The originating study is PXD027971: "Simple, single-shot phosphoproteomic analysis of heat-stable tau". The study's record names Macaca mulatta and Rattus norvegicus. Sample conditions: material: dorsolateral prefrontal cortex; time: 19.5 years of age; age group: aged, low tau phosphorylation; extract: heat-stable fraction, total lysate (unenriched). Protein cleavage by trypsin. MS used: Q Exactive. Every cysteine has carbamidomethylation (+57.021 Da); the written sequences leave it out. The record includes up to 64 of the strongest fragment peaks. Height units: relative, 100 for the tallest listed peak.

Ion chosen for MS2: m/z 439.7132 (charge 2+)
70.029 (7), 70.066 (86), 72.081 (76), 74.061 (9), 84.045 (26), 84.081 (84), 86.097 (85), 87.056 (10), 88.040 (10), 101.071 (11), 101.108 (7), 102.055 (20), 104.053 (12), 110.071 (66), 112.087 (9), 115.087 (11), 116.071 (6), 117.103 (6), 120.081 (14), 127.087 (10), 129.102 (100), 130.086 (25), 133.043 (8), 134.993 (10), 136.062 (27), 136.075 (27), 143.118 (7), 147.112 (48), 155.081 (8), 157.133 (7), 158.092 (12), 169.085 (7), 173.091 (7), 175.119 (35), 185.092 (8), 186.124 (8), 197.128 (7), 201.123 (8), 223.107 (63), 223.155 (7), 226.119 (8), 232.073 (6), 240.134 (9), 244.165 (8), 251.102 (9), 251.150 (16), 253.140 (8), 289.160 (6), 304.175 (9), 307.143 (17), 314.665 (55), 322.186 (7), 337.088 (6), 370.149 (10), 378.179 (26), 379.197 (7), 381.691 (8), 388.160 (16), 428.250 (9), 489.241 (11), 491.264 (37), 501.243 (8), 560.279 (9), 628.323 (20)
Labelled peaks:
| m/z | ion |
|---|---|
| 147.11 | y1 +K |
| 307.14 | y2 +C |
| 378.18 | y3 +A |
| 491.26 | y4 +L |
| 628.32 | y5 +H |
| 314.67 | y5++ |
| 251.10 | b2 +SY |
| 388.16 | b3 +H |
| 501.24 | b4 +L |
| 129.10 | y1-H2O |
| 130.09 | y1-NH3 |
| 370.15 | b3-H2O |
| 223.11 | a2 |
| 322.19 | HLA internal |
| 84.08 | Imm-K-NH3 |
| 86.10 | Imm-L/I |
| 101.11 | Imm-K |
| 110.07 | Imm-H |
| 133.04 | Imm-C(cam) |
| 136.08 | Imm-Y |
Interpretation: SYHLACK, 0.99
Molecular formula: C38H59N11O11S
Calculated monoisotopic mass: 877.4116 Da
Precursor error: +0.3 ppm
Backbone bonds with an ion: 5 of 6
Protein: Protein kinase C and casein kinase substrate in neurons protein 1 (PACSIN1, G7MRS0)
Taxon: Macaca mulatta